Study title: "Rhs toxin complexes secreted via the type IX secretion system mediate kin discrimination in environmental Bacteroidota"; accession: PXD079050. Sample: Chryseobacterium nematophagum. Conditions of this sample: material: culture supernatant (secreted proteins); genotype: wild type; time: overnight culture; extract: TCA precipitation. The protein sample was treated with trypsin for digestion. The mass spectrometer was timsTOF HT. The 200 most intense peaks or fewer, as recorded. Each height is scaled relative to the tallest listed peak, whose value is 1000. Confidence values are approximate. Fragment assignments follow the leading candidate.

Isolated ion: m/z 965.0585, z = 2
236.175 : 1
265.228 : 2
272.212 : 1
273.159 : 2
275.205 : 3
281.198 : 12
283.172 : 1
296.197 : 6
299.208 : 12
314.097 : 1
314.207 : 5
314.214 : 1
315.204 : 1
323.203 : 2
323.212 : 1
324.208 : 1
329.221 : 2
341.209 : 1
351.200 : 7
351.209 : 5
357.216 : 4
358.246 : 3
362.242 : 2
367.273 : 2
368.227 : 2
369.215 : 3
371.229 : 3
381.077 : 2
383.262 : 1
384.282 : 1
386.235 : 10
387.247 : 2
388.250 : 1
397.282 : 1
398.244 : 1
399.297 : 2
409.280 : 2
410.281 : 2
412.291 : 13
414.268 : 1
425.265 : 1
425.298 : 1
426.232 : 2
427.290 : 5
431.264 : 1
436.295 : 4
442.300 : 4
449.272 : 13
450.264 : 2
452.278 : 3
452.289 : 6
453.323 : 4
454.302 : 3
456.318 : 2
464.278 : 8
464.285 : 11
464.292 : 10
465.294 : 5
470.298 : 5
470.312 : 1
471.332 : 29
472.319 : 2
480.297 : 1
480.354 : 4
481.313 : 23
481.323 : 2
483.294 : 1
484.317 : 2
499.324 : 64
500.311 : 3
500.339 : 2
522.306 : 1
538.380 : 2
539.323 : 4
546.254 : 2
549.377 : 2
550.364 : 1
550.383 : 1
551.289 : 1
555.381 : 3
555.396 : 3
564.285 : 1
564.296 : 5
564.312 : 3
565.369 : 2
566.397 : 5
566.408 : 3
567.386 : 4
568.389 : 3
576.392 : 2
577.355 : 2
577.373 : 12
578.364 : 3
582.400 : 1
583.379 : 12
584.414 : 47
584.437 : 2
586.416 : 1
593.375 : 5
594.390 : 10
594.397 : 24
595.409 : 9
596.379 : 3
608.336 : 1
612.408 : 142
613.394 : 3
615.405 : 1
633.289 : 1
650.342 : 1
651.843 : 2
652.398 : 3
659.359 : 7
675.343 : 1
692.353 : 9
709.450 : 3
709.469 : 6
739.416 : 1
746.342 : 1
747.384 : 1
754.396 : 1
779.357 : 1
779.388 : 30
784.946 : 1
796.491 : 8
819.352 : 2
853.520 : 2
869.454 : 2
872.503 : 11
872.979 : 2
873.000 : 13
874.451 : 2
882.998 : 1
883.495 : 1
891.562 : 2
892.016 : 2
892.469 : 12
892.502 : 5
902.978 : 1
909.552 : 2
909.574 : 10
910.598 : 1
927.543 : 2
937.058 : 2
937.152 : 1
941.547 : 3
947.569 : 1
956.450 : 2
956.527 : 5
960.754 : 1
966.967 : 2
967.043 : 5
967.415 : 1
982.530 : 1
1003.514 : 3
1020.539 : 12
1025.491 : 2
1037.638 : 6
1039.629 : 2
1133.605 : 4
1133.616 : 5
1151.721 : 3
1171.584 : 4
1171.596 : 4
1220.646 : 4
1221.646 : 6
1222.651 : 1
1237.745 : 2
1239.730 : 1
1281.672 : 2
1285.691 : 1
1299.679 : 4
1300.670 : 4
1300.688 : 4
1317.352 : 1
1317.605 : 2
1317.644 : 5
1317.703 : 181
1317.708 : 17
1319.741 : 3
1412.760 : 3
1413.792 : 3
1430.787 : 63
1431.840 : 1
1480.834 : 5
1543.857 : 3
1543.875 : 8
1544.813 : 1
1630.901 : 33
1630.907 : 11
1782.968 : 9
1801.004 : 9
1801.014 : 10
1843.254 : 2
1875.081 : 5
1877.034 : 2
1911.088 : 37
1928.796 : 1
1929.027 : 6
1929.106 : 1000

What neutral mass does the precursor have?
Taking the proton mass 1.00728 off the m/z and then multiplying by 2 gives 1928.102 Da.

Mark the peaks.
1929.106 (prec); 1317.703 (y12); 612.408 (b6); 499.324 (b5); 1430.787 (y13); 584.414 (a6); 1630.901 (y15); 779.388 (y7); 471.332 (a5); 594.397 (b6-H2O); 481.313 (b5-H2O); 449.272 (y4); 873.000 (y16++ M+1); 299.208 (b3); 1020.539 (y9); 892.469 (y8); 281.198 (b3-H2O); 872.503 (y16++); 909.574 (b9); 692.353 (y6); 796.491 (b8); 1543.875 (y14); 659.359 (y12++); 296.197 (int. ISI-H2O); 1221.646 (y11 M+1); 1037.638 (b10); 564.296 (y5); 1133.616 (y10); 427.290 (int. ISIL); 314.207 (int. ISI); 1480.834 (b14); 442.300 (int. KISI); 539.323 (int. PSLQL); 1220.646 (y11); 1300.688 (y12-H2O M+1); 1299.679 (y12-H2O); 369.215 (b4-NH3); 275.205 (y2); 1003.514 (y9-NH3); 362.242 (y3); 368.227 (b4-H2O); 891.562 (b9-H2O); 927.543 (y17-H2O++); 329.221 (int. KIS); 1237.745 (b12); 426.232 (int. PSLQ); 650.342 (y12-H2O++); 1222.651 (y11 M+2); 431.264 (y4-H2O); 883.495 (b17-H2O++ M+1); 882.998 (b17-H2O++)

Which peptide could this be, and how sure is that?
1. GKISILPSLQLSQDSSKK (99%)

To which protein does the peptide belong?
Uncharacterized protein (D1631_02835, A0A3M7TBQ4), residues 382 to 399 (not unique: other genes encoding it, 1).

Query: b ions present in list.
b3, b5, b6, b8, b9, b10, b12 and b14.

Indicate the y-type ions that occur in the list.
y2, y3, y4, y5, y6, y7, y8, y9, y10, y11, y12, y13, y14, y15 and y16.

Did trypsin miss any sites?
The sequence shows 2: after K2 and K17.